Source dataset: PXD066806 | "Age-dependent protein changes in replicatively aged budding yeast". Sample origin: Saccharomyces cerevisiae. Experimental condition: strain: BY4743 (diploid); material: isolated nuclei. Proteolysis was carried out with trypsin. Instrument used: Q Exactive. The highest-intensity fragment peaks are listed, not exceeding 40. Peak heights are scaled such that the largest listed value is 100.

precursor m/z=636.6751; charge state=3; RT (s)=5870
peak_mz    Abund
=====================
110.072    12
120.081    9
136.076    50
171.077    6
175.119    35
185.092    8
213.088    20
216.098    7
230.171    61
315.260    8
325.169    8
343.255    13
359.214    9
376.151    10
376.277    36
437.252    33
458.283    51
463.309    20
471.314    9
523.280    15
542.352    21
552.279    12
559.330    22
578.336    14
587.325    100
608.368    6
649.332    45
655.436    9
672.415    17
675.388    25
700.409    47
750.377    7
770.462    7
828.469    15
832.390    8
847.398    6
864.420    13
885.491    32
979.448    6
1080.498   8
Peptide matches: {"[TMT6plex]-IQAIDDYNAPDSK[TMT6plex]": 0.99}
Modified residues: a TMT 6/10/11-plex tag on the N-terminus and a TMT 6/10/11-plex tag on K13
Calculated monoisotopic mass: 1907.0042 Da
Precursor mass error: -0.4 ppm
Intensity explained: 36%
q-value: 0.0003
Species: Saccharomyces cerevisiae
Precursor neutral mass: 1907.003 Da
Order not fixed by the main ion series: Y7-A9
Identified fragments:
| m/z | ion |
|---|---|
| 376.277 | y1 |
| 463.309 | y2 |
| 578.336 | y3 |
| 675.388 | y4 |
| 343.255 | b1 |
| 471.314 | b2 |
| 542.352 | b3 |
| 655.436 | b4 |
| 770.462 | b5 |
| 885.491 | b6 |
| 315.260 | a1 |
| 136.076 | imm. Y |
| 230.171 | intact tag |